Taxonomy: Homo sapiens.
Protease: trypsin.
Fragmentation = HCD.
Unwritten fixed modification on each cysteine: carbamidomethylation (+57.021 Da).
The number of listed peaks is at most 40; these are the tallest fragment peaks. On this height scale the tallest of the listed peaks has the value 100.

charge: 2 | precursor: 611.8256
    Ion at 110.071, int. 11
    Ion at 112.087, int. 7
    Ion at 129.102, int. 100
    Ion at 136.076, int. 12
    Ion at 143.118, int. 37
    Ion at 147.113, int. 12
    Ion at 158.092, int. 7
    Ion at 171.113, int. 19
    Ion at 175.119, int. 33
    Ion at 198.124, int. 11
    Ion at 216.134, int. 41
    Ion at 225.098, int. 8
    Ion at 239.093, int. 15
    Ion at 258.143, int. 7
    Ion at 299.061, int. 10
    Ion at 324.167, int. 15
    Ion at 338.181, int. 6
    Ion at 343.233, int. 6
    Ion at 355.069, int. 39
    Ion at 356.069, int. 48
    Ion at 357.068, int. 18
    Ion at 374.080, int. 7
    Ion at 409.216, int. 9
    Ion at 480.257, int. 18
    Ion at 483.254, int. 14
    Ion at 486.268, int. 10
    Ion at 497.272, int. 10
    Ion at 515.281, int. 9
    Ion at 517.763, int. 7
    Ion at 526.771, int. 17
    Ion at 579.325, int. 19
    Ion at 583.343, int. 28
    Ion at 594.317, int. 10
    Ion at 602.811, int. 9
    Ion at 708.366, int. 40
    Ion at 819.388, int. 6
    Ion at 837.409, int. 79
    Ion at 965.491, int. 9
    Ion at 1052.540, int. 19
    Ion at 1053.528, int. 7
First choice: GLSKEEVAAYR
Estimated confidence: 99%
Calculated mass: 1221.6354 Da | Explained intensity: 56% | Cleavages seen: 9 of 10 | Observed mass: 1221.637 Da | Residues the ladder does not order: G1-L2
Ions assigned: 837.409 y7 | 216.134 int SK | 708.366 y6 | 143.118 a2 | 175.119 y1 | 171.113 b2 | 579.325 y5 | 1052.540 y9 | 480.257 y4 | 526.771 y9(2+) | 483.254 y8(2+) | 136.076 immonium Y | 198.124 int SK-18 | 497.272 b5-18 | 965.491 y8 | 515.281 b5 | 602.811 precursor-18(2+) | 409.216 y3 | 112.087 immonium R-17 | 258.143 b3 | 158.092 y1-17 | 517.763 y9-18(2+) | 819.388 y7-18 | 338.181 y2